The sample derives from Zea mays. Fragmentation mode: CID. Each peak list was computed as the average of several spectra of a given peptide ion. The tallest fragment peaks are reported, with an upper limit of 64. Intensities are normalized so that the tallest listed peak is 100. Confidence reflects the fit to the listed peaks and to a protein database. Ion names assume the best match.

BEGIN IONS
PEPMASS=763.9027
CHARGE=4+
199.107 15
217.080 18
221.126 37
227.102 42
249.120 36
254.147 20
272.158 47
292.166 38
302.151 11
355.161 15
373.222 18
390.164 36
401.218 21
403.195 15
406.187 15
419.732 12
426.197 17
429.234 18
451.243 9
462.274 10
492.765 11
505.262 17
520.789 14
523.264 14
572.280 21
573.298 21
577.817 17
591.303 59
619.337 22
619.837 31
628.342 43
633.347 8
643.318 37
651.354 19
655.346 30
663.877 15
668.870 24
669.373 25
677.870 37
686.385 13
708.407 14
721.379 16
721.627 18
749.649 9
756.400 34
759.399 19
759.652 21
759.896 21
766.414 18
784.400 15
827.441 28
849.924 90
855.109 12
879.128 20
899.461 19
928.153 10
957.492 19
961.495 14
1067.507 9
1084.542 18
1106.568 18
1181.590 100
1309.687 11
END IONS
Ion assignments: 1181.590 y10 | 849.924 y14²⁺ | 591.303 b6 | 272.158 b3 | 628.342 b13²⁺ | 227.102 internal-PE | 292.166 internal-YK | 643.318 y5 | 221.126 internal-TF-CO | 677.870 b14²⁺ | 249.120 internal-TF | 390.164 internal-PEY | 756.400 y6 | 619.837 b13-NH3²⁺ | 655.346 y11²⁺ | 827.441 y7 | 669.373 b14-H2O²⁺ isotope | 668.870 b14-H2O²⁺ | 619.337 b13-H2O²⁺ | 759.896 precursor-NH3⁴⁺ isotope | 401.218 b4-H2O | 572.280 y4 | 759.652 precursor-NH3⁴⁺ | 573.298 b6-H2O | 254.147 b3-H2O | 899.461 y15²⁺ | 759.399 precursor-H2O⁴⁺ | 1084.542 y9 | 721.627 y26⁴⁺ isotope | 577.817 b12²⁺ | 426.197 internal-PQEA | 721.379 y26⁴⁺ | 199.107 internal-PE-CO | 355.161 internal-PQE | 961.495 y26³⁺ | 686.385 b7-H2O | 855.109 y23³⁺ | 1309.687 y11 | 749.649 y27⁴⁺ | 1067.507 y9-NH3
Candidates, best first: {"GLTFATIKGAGHTVPEYKPQEALAFYSR": 0.99}
Modified residues: none; Molecular formula: C141H214N36O40; Cleavages seen: 15 of 27; Residues whose order the peaks leave open: F4-A5, I7-H12, P15-Y17, Q20-E21, F25-R28